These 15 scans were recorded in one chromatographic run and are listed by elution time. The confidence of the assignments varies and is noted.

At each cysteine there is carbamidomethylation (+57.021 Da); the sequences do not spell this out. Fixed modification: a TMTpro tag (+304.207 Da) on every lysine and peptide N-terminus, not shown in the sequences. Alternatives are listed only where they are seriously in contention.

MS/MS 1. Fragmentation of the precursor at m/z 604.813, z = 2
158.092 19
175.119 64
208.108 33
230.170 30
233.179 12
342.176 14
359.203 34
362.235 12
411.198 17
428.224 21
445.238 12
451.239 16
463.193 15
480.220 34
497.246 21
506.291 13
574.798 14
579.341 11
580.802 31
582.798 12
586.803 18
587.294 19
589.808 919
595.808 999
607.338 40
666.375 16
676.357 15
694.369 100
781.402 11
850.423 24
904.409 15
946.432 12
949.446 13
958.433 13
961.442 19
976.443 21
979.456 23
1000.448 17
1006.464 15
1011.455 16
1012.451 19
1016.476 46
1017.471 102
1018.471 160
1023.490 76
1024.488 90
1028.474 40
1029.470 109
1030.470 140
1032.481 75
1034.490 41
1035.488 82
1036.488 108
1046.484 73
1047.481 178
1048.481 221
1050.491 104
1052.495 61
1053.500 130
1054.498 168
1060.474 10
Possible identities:
  GGSTSSS[Dehydrated]PSR (prob. 75%)
  another sequence or form (prob. 25%)
Annotated peaks: {"precursor-H2O^2": 595.808, "b5": 694.369, "y1": 175.119, "b4": 607.338, "y3": 359.203, "b7": 850.423, "y4": 428.224, "y5-H2O": 497.246, "y1-NH3": 158.092, "y4-NH3": 411.198, "a5": 666.375, "b5-H2O": 676.357, "y3-NH3": 342.176, "b3": 506.291, "b1": 362.235, "b6": 781.402, "a4": 579.341}

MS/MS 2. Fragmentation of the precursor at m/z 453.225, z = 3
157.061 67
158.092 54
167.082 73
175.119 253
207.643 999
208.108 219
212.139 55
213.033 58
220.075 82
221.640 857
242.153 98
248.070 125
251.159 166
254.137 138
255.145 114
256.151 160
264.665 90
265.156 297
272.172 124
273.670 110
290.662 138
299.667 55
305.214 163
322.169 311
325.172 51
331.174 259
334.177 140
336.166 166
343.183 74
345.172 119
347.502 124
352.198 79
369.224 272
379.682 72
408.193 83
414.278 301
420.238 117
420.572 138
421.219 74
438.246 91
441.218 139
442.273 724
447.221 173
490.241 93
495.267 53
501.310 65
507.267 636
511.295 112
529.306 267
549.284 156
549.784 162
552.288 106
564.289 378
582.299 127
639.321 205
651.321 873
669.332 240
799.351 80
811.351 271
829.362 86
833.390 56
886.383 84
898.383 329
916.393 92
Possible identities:
  HSCSGSS[Dehydrated]PPR (prob. 90%)
Elemental formula: C49[13C]7H89N17[15N]2O18S | Theoretical neutral mass: 1356.6529 Da | Backbone bonds with an ion: 9 of 9 | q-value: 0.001
Annotated peaks: {"y7-H2O": 651.321, "b1^2": 221.640, "b1": 442.273, "y5-H2O": 507.267, "y6-H2O": 564.289, "y9-H2O": 898.383, "a1": 414.278, "b2^2": 265.156, "y3": 369.224, "y8-H2O": 811.351, "b2": 529.306, "y1": 175.119, "y7": 669.332, "precursor-H2O^3": 447.221, "b3-H2O^2": 336.166, "intact tag": 305.214, "b2-H2O^2": 256.151, "y5-H2O^2": 254.137, "y6": 582.299, "int SC": 248.070, "y2": 272.172, "b3^2": 345.172, "y4-H2O": 420.238, "y2-NH3": 255.145, "b2-H2O": 511.295, "y9": 916.393, "y4": 438.246, "y8": 829.362, "b5-H2O^2": 408.193, "int SC-CO": 220.075, "y3-NH3": 352.198, "y4-NH3": 421.219, "int S[Dehydrated]P": 167.082, "b4-H2O^2": 379.682, "int SS[Dehydrated]": 157.061, "a2": 501.310, "b5": 833.390, "y1-NH3": 158.092}

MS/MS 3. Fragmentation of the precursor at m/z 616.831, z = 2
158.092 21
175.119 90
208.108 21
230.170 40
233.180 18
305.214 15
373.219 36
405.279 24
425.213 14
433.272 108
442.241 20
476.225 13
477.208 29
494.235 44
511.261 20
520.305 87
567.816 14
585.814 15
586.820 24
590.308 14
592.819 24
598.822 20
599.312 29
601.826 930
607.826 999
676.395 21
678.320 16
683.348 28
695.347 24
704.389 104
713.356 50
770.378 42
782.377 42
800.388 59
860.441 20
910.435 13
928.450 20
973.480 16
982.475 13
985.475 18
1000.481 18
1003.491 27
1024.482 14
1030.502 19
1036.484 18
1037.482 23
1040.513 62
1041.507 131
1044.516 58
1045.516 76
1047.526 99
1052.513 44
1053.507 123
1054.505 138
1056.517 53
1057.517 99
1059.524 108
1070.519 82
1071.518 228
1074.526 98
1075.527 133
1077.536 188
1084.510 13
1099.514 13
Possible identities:
  QSPSSS[Dehydrated]PTR (prob. 85%)
  another sequence or form (prob. 15%)
Elemental formula: C45[13C]7H86N14[15N]2O18 | Theoretical neutral mass: 1231.6482 Da | Backbone bonds with an ion: 6 of 8 | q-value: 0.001
Annotated peaks: {"precursor-H2O^2": 607.826, "b8-NH3": 1041.507, "b1": 433.272, "b4": 704.389, "y1": 175.119, "b2": 520.305, "y8": 800.388, "y7": 713.356, "y8-H2O": 782.377, "y3": 373.219, "y7-H2O": 695.347, "a1": 405.279, "y1-NH3": 158.092, "a4": 676.395, "y5-H2O": 511.261, "y4": 442.241, "b6": 860.441, "intact tag": 305.214, "y4-NH3": 425.213}

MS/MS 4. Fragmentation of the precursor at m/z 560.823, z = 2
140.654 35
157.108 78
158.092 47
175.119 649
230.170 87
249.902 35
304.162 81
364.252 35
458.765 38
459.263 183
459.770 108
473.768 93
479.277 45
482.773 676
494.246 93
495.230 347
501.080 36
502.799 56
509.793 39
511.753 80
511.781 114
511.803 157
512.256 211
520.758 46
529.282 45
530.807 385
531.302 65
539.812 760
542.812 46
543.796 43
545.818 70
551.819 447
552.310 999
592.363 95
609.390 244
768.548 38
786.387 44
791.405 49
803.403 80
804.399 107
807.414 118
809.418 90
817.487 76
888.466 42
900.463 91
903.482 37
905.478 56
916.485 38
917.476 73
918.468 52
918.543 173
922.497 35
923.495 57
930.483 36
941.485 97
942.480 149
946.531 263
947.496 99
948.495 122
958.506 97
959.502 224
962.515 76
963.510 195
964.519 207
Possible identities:
  SSLS[Dehydrated]RER (prob. 90%)
Elemental formula: C40[13C]7H82N14[15N]2O15 | Theoretical neutral mass: 1119.6321 Da | Backbone bonds with an ion: 4 of 6 | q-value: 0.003
Annotated peaks: {"precursor-NH3^2": 552.310, "y1": 175.119, "precursor-H2O^2": 551.819, "b6": 946.531, "y4-NH3": 512.256, "b3": 592.363, "b6^2": 473.768, "y2": 304.162, "y1-H2O": 157.108, "b5": 817.487, "y1-NH3": 158.092, "b2": 479.277, "y4": 529.282, "a1": 364.252}

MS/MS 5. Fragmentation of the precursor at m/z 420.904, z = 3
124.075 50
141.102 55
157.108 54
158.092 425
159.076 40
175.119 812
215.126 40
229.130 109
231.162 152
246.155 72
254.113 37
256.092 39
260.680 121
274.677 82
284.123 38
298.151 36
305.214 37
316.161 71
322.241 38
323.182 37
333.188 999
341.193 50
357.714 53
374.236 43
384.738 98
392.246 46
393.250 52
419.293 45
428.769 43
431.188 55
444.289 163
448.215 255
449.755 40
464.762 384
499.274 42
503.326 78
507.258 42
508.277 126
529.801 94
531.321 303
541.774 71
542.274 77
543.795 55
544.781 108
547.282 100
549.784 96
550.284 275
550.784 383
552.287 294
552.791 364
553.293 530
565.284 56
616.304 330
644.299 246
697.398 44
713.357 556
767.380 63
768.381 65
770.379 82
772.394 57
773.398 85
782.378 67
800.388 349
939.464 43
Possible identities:
  RSPS[Dehydrated]VDSAR (prob. 90%)
Elemental formula: C46[13C]7H90N16[15N]2O17 | Theoretical neutral mass: 1259.6907 Da | Backbone bonds with an ion: 8 of 8 | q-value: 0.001
Annotated peaks: {"y3": 333.188, "y1": 175.119, "y7": 713.357, "y1-NH3": 158.092, "b6^2": 464.762, "y8": 800.388, "y6": 616.304, "b2-NH3": 531.321, "y4": 448.215, "b1^2": 231.162, "b7^2": 508.277, "y2-NH3": 229.130, "y5": 547.282, "b2^2": 274.677, "y2": 246.155, "y3-NH3": 316.161, "y8-H2O": 782.378, "b8^2": 543.795, "y4-NH3": 431.188, "y1-H2O": 157.108, "b4^2": 357.714, "b4-NH3": 697.398, "b7-H2O^2": 499.274, "int SA": 159.076, "int S[Dehydrated]VD": 284.123, "int SPS[Dehydrated]": 254.113, "intact tag": 305.214}

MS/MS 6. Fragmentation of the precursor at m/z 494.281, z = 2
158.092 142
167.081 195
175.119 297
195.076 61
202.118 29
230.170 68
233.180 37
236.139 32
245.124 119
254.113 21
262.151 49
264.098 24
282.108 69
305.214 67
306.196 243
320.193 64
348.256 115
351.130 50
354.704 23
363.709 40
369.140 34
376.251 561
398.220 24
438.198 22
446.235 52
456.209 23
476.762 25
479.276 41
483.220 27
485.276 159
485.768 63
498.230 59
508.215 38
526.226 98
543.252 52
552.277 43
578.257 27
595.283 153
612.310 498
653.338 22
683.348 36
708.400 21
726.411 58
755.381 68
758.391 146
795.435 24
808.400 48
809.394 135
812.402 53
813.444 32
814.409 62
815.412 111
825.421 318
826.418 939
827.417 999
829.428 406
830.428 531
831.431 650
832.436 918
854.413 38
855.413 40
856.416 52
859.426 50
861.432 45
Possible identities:
  APS[Dehydrated]PSSR (prob. 90%)
Elemental formula: C36[13C]7H71N11[15N]2O13 | Theoretical neutral mass: 986.5470 Da | Backbone bonds with an ion: 4 of 6 | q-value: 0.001
Annotated peaks: {"b1": 376.251, "y6": 612.310, "y1": 175.119, "precursor-H2O^2": 485.276, "y6-NH3": 595.283, "y1-NH3": 158.092, "y2-NH3": 245.124, "a1": 348.256, "intact tag": 305.214, "precursor-NH3^2": 485.768, "y5-NH3": 498.230, "b5": 726.411, "y4": 446.235, "y2": 262.151, "b6": 813.444, "b6-H2O": 795.435, "int PS[Dehydrated]PSS": 438.198, "int S[Dehydrated]PS": 254.113, "b5-H2O": 708.400}

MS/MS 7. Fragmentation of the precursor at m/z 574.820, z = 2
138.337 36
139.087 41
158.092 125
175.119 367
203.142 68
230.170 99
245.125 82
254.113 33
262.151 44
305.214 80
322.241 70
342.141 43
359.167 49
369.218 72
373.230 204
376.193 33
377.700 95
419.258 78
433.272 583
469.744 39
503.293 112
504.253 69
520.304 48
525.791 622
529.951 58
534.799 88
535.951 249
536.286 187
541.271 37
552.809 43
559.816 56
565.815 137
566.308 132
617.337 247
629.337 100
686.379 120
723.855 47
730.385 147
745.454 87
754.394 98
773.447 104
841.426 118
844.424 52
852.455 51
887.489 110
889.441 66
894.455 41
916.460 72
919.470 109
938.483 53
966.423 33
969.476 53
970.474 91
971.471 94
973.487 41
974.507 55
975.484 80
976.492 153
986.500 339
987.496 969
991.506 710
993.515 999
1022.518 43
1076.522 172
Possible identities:
  NTAS[Dehydrated]LNSR (prob. 85%)
  another sequence or form (prob. 15%)
Elemental formula: C41[13C]7H82N14[15N]2O16 | Theoretical neutral mass: 1147.6270 Da | Backbone bonds with an ion: 5 of 7 | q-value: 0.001
Annotated peaks: {"y1": 175.119, "y7": 730.385, "precursor-H2O^2": 565.815, "precursor-NH3^2": 566.308, "y1-NH3": 158.092, "b6": 887.489, "b5": 773.447, "y6": 629.337, "a5": 745.454, "y2-NH3": 245.125, "intact tag": 305.214, "b1": 419.258, "y3-NH3": 359.167, "b2": 520.304, "y2": 262.151, "y5-NH3": 541.271, "y3": 376.193}

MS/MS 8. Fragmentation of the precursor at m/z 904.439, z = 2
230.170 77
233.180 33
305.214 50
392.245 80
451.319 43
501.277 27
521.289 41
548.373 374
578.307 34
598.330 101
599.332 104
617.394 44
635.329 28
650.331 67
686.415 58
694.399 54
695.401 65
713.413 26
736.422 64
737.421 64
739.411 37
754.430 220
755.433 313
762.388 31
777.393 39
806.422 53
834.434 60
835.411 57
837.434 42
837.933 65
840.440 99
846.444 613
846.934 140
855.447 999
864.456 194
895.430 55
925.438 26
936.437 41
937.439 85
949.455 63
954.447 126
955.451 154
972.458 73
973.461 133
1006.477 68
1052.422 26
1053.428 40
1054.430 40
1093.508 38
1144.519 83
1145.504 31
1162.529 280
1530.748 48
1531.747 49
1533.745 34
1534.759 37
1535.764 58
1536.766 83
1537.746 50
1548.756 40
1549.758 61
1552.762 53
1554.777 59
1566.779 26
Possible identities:
  SEEGQNGSS[Phospho]PK (prob. 99%)
Elemental formula: C59[13C]14H121N16[15N]4O30P | Theoretical neutral mass: 1806.8646 Da | Backbone bonds with an ion: 9 of 10 | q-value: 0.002 | Termini: one end was not made by the enzyme
Annotated peaks: {"precursor-H3PO4^2": 855.447, "y2": 548.373, "b9-H3PO4": 1162.529, "y6-H2O": 955.451, "y6": 973.461, "b1": 392.245, "b7": 1006.477, "b3": 650.331, "b6": 949.455, "b5": 835.411, "precursor-H2O^2": 895.430, "intact tag": 305.214, "y3-H3PO4": 617.394, "y1": 451.319, "b2": 521.289, "b8": 1093.508}

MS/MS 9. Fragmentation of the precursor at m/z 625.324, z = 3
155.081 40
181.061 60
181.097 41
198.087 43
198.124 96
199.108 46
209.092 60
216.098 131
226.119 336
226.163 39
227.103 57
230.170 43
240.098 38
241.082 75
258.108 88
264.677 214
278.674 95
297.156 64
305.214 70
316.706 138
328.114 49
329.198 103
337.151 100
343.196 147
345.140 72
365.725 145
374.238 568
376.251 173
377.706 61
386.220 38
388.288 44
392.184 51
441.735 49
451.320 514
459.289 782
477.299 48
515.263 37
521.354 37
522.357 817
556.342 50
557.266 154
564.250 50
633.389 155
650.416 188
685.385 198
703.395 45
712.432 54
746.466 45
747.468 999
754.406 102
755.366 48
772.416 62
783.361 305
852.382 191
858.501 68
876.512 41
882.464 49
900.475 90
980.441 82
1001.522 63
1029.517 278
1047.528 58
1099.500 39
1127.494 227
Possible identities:
  AT[Phospho]PESQEPQAK (prob. 99%)
Elemental formula: C65[13C]14H131N16[15N]4O29P | Theoretical neutral mass: 1872.9480 Da | Backbone bonds with an ion: 8 of 10 | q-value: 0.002 | Termini: one end was not made by the enzyme
Annotated peaks: {"y4": 747.468, "y2": 522.357, "b2-H3PO4": 459.289, "y4^2": 374.238, "y1": 451.320, "int PQ": 226.119, "b4": 783.361, "b7-H3PO4": 1029.517, "b7": 1127.494, "b4-H3PO4": 685.385, "b5-H2O": 852.382, "y3": 650.416, "b1": 376.251, "y3-NH3": 633.389, "b2": 557.266, "y4-NH3^2": 365.725, "int SQ": 216.098, "int PQ-CO": 198.124, "b6-H3PO4": 900.475, "int QE": 258.108, "b6-H2O": 980.441, "int ESQ": 345.140, "intact tag": 305.214, "y5-H2O": 858.501, "int PQA": 297.156, "b5-H3PO4": 772.416, "int PE-H2O": 209.092, "int PE": 227.103, "b3-H3PO4": 556.342, "a4": 755.366, "int PE-CO": 199.108, "int SQ-H2O": 198.087, "y5": 876.512, "y1^2": 226.163, "a7": 1099.500, "int QE-H2O": 240.098}

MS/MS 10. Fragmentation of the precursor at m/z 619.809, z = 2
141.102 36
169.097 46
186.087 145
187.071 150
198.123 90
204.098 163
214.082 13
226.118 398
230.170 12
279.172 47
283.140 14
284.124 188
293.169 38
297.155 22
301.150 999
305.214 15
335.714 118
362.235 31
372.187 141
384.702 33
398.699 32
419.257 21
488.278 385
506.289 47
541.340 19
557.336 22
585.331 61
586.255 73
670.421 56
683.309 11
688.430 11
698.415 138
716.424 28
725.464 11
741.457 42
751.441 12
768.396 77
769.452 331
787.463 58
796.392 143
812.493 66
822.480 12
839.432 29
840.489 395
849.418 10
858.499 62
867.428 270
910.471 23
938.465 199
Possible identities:
  GGS[Phospho]PLAAPQG (prob. 99%)
Elemental formula: C44[13C]7H85N12[15N]2O19P | Theoretical neutral mass: 1237.6029 Da | Backbone bonds with an ion: 8 of 9 | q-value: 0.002 | Termini: one end was not made by the enzyme
Annotated peaks: {"y3": 301.150, "int PQ": 226.118, "b7-H3PO4": 840.489, "b3-H3PO4": 488.278, "b6-H3PO4": 769.452, "b6": 867.428, "b7": 938.465, "y3-NH3": 284.124, "y2": 204.098, "y2-NH3": 187.071, "y2-H2O": 186.087, "b5": 796.392, "y4": 372.187, "b5-H3PO4": 698.415, "int PQ-CO": 198.123, "a5": 768.396, "b3": 586.255, "b4-H3PO4": 585.331, "int AP": 169.097, "int AP-CO": 141.102, "b1": 362.235, "a6": 839.432, "a7": 910.471, "int APQ": 297.155, "b2": 419.257, "intact tag": 305.214, "y3-H2O": 283.140, "b4": 683.309, "b6-H2O": 849.418}

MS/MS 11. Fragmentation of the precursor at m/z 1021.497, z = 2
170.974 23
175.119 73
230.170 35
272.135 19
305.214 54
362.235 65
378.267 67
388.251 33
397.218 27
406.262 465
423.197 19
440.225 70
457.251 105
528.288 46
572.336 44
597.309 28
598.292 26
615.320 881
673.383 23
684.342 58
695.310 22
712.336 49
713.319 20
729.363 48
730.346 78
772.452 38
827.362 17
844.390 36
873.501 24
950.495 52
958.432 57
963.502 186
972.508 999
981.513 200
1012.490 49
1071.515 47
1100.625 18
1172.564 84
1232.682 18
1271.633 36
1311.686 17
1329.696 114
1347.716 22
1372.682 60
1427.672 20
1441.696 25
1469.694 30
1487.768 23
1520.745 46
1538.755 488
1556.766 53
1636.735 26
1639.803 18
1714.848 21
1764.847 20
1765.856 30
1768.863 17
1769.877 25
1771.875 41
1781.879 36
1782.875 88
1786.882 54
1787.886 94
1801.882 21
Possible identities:
  TPST[Phospho]VTLNNN[Deamidated]SAPANR (prob. 90%)
Elemental formula: C75[13C]7H138N23[15N]2O33P | Theoretical neutral mass: 2040.9802 Da | Backbone bonds with an ion: 11 of 15
Annotated peaks: {"precursor-H3PO4^2": 972.508, "y6": 615.320, "y15-H3PO4": 1538.755, "b1": 406.262, "b10-H3PO4": 1329.696, "y4": 457.251, "y11": 1172.564, "y7": 730.346, "y1": 175.119, "y4-NH3": 440.225, "a1": 378.267, "y9": 958.432, "intact tag": 305.214, "y7-H2O": 712.336, "precursor-H2O^2": 1012.490, "y10": 1071.515, "y5": 528.288, "b3-H2O": 572.336, "b5-H3PO4": 772.452, "y12": 1271.633, "y8": 844.390, "y6-H2O": 597.309, "y15": 1636.735, "y6-NH3": 598.292, "y14-H3PO4": 1441.696, "b6-H3PO4": 873.501, "b4-H3PO4": 673.383, "b12-H3PO4": 1487.768, "y7-NH3": 713.319, "b10": 1427.672, "y2-NH3": 272.135, "b8-H3PO4": 1100.625, "y8-NH3": 827.362}

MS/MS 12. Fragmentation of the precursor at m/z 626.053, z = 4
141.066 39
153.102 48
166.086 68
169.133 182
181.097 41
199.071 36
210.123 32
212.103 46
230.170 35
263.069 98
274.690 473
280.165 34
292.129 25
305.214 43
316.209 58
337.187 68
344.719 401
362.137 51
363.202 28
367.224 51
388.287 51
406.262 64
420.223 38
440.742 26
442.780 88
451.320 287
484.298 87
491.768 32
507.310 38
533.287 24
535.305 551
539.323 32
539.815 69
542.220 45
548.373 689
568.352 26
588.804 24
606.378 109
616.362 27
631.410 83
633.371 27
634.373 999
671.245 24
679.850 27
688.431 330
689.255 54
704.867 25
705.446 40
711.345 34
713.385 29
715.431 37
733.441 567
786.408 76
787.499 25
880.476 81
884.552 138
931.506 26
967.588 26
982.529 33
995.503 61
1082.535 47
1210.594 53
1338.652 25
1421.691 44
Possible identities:
  TEVVM[Oxidation]N[Deamidated]S[Phospho]QQTPVGT[Phospho]PK (prob. 85%)
  another sequence or form (prob. 15%)
Elemental formula: C88[13C]14H173N21[15N]4O40P2S | Theoretical neutral mass: 2500.1819 Da | Backbone bonds with an ion: 10 of 15
Annotated peaks: {"b3": 634.373, "y2": 548.373, "b4": 733.441, "b2": 535.305, "y2^2": 274.690, "y4-H3PO4^2": 344.719, "y4-H3PO4": 688.431, "y1": 451.320, "y6-H3PO4": 884.552, "a3": 606.378, "int M[Oxidation]N[Deamidated]": 263.069, "y6-H3PO4^2": 442.780, "y3-H3PO4": 631.410, "b5": 880.476, "y4": 786.408, "b1": 406.262, "b6": 995.503, "y3-H3PO4^2": 316.209, "int VM[Oxidation]N[Deamidated]": 362.137, "b10-H3PO4": 1421.691, "intact tag": 305.214, "a4": 705.446, "a2": 507.310, "b4-H2O": 715.431, "y6": 982.529, "y6^2": 491.768, "b3-H2O": 616.362, "b6-CH4SO": 931.506, "y10-H3PO4^2": 704.867, "y5-H3PO4": 787.499, "y7-H2O^2": 533.287}

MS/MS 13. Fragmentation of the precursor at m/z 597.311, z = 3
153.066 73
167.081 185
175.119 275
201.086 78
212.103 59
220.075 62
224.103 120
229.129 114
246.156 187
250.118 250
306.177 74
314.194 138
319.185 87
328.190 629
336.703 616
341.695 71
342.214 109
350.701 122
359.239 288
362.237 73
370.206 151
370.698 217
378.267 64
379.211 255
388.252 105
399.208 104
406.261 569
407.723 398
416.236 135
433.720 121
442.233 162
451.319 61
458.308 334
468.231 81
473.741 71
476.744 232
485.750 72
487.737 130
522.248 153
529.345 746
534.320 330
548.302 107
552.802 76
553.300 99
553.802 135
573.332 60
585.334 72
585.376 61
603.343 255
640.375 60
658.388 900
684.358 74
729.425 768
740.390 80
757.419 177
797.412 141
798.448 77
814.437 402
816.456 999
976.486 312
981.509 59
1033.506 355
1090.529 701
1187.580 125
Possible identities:
  TQS[Dehydrated]PGGCSAEAVLAR (prob. 90%)
Elemental formula: C68[13C]7H125N21[15N]2O25S | Theoretical neutral mass: 1788.9113 Da | Backbone bonds with an ion: 14 of 14 | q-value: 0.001
Annotated peaks: {"y8": 816.456, "y6": 658.388, "y7": 729.425, "y5": 529.345, "y11": 1090.529, "b1": 406.261, "b6": 814.437, "y10": 1033.506, "y4": 458.308, "b2": 534.320, "y9": 976.486, "y3": 359.239, "y1": 175.119, "b3": 603.343, "y2": 246.156, "int S[Dehydrated]P": 167.081, "b5": 757.419, "b6-NH3": 797.412, "y12": 1187.580, "int S[Dehydrated]PG": 224.103, "y2-NH3": 229.129, "y3-NH3": 342.214, "b5-NH3": 740.390, "int AE": 201.086, "y8-H2O": 798.448, "b3-H2O": 585.334, "a1": 378.267, "y6-H2O": 640.375, "int PGG": 212.103}

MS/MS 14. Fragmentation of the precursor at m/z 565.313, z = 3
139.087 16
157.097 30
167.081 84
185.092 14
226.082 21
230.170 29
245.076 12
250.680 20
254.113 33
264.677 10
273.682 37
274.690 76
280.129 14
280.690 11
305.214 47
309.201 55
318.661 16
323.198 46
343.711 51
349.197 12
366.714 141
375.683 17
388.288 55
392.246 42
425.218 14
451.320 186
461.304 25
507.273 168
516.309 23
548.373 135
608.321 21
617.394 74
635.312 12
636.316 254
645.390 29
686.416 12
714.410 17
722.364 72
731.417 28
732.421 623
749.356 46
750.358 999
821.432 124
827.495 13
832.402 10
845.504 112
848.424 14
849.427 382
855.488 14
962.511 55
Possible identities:
  SDENVLDS[Dehydrated]PK (prob. 90%)
Elemental formula: C61[13C]14H122N14[15N]4O25 | Theoretical neutral mass: 1692.9180 Da | Backbone bonds with an ion: 9 of 9 | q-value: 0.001
Annotated peaks: {"b4": 750.358, "y4": 732.421, "b5": 849.427, "b3": 636.316, "y1": 451.320, "b2": 507.273, "y4^2": 366.714, "y2": 548.373, "a5": 821.432, "y5": 845.504, "int S[Dehydrated]P": 167.081, "y2^2": 274.690, "y3": 617.394, "a4": 722.364, "b6": 962.511, "y3^2": 309.201, "intact tag": 305.214, "b1": 392.246, "a3": 608.321, "y4-H2O": 714.410, "int S[Dehydrated]P-CO": 139.087, "y5-H2O": 827.495, "int DE": 245.076, "b5-NH3": 832.402}

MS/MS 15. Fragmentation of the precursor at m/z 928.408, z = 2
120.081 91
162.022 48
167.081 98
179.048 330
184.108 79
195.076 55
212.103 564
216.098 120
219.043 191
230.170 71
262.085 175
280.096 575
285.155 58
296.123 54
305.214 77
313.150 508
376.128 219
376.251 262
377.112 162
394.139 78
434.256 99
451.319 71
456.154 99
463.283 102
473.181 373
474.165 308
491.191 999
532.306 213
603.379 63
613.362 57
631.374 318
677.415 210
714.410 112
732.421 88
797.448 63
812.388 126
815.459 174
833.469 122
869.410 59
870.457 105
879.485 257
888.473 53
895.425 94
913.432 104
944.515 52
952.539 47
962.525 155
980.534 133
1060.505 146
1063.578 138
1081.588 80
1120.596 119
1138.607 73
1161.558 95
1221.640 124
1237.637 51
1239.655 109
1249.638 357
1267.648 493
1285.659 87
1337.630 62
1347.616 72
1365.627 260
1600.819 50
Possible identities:
  ASS[Phospho]VTTFTGEPNTC (prob. 95%)
Elemental formula: C68[13C]7H120N17[15N]2O31PS | Theoretical neutral mass: 1854.8032 Da | Backbone bonds with an ion: 6 of 13 | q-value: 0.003 | Termini: one end was not made by the enzyme
Annotated peaks: {"y4": 491.191, "y2": 280.096, "int PN": 212.103, "int PNT": 313.150, "b10-H3PO4": 1267.648, "y4-H2O": 473.181, "y1": 179.048, "b4-H3PO4": 631.374, "y4-NH3": 474.165, "b1": 376.251, "b10": 1365.627, "y3-H2O": 376.128, "b3-H3PO4": 532.306, "y2-H2O": 262.085, "y3-NH3": 377.112, "b7-H2O": 1060.505, "b7-H3PO4": 980.534, "b5-H2O": 812.388, "b6-H3PO4": 833.469, "int NT": 216.098, "b6-H2O": 913.432, "b2": 463.283, "b8-H2O": 1161.558, "imm F": 120.081, "b5-H3PO4": 732.421, "b8-H3PO4": 1081.588, "int PN-CO": 184.108, "y3": 394.139, "intact tag": 305.214, "b9-H3PO4": 1138.607, "b10-H2O": 1347.616, "a10": 1337.630}

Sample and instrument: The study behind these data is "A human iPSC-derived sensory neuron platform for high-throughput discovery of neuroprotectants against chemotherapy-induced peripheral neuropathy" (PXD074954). The sample material stems from Homo sapiens. Sample conditions: run type: fraction series; extract: Fe-NTA phosphopeptide enrichment; fraction: 9. Enzyme used for proteolysis: trypsin. Run on Orbitrap Ascend, fragmented with HCD.